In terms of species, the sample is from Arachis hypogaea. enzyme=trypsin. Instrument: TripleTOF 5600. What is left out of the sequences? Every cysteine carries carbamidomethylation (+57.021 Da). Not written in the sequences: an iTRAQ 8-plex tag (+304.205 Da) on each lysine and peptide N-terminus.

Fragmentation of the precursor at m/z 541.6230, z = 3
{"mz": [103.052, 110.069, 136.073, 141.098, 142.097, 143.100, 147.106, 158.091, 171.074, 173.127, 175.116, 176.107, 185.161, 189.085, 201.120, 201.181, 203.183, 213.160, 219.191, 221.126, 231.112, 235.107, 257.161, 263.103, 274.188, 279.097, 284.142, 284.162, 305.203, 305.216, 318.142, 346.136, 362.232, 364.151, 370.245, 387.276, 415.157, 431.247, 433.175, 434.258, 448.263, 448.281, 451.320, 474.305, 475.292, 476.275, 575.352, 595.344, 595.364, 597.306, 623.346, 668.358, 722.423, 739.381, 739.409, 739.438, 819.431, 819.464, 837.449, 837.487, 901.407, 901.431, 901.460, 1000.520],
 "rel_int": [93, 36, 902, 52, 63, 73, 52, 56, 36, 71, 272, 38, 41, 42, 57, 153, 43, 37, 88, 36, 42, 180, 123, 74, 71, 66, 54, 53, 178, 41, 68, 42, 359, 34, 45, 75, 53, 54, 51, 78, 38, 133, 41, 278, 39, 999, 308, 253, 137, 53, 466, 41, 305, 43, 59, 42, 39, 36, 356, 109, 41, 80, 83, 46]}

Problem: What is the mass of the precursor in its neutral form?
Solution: 1621.847 Da; that is (m/z − 1.00728) times 3.

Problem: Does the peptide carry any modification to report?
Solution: No.

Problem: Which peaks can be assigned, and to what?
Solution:
136.07  Imm-Y
158.09  y1-NH3
175.12  y1
213.16  internal-LV
235.11  internal-DF-CO
257.16  y2-NH3
263.10  internal-DF
274.19  y2
279.10  internal-YD
305.22  tag ion
362.23  b1
364.15  internal-DFT
370.25  y3-NH3
387.28  y3
448.28  a2
474.31  y4
476.28  b2
575.35  y5
595.34  a3
623.35  b3
722.42  y6
819.43  y7-H2O
837.45  y7
901.43  b5
1000.52  y8

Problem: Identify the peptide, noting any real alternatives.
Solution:
- GNFYDFTSLVR, probability 0.99

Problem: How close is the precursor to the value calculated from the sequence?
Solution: The m/z calculates to 541.6208, so the error is +4.0 ppm.

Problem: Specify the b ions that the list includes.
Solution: b1, b2, b3 and b5.